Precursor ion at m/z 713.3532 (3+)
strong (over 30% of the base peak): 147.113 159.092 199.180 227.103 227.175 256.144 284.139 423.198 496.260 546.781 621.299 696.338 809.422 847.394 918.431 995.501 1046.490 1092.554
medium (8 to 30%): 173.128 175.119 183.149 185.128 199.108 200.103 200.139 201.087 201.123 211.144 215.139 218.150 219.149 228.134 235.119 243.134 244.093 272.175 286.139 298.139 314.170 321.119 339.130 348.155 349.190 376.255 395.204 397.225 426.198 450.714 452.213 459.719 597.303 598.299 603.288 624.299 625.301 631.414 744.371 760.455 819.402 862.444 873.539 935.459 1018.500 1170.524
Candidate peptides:
1. DGLHPTPEAQPWIAEFMAK (confidence 0.99)
Formula: C98H144N24O28S
Calculated monoisotopic mass: 2137.0303 Da
Intensity explained: 75%
Bonds covered: 14 of 18
Source protein: Arylesterase (VSAL_II0285, B6EQR1)
Residues: 182-200
Organism: Aliivibrio salmonicida
Precursor neutral mass: 2137.038 Da
Fragment matches: 147.113 = y1, 218.150 = y2, 349.190 = y3, 496.260 = y4, 625.301 = y5, 696.338 = y6, 809.422 = y7, 995.501 = y8, 1092.554 = y9, 546.781 = y9^2, 286.139 = b3, 423.198 = b4, 621.299 = b6, 847.394 = b8, 918.431 = b9, 459.719 = b9^2, 1046.490 = b10, 200.139 = y2-H2O, 201.123 = y2-NH3, 603.288 = b6-H2O, 450.714 = b9-H2O^2, 395.204 = a4, 819.402 = a8, 1018.500 = a10, 185.128 = int IA, 199.108 = int PT, 200.103 = int AQ, 201.087 = int EA, 227.103 = int PE, 235.119 = int HP, 256.144 = int PW-CO, 284.139 = int PW, 298.139 = int PEA, 314.170 = int IAE, 348.155 = int AEF, 397.225 = int PWI, 426.198 = int PEAQ, 597.303 = int PWIAE, 624.299 = int PTPEAQ, 744.371 = int PWIAEF, 159.092 = Imm-W
Probable second peptide in the scan: IIFVDVHPETMNINENLIEAAITKK, 4+, precursor 713.89. Ions: 227.175 = b2, 376.255 = y3, 631.414 = y6, 760.455 = y7, 873.539 = y8

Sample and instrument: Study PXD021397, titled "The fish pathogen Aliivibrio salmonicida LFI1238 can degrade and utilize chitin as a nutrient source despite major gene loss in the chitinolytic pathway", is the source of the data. Species: Aliivibrio salmonicida LFI1238. Experimental condition: strain: LFI1238; medium: minimal medium with 1% beta-chitin as sole carbon source; time: mid-exponential phase. Peptides were generated by digestion with trypsin. Mass spectrometer: Q Exactive. Fragmentation method: HCD.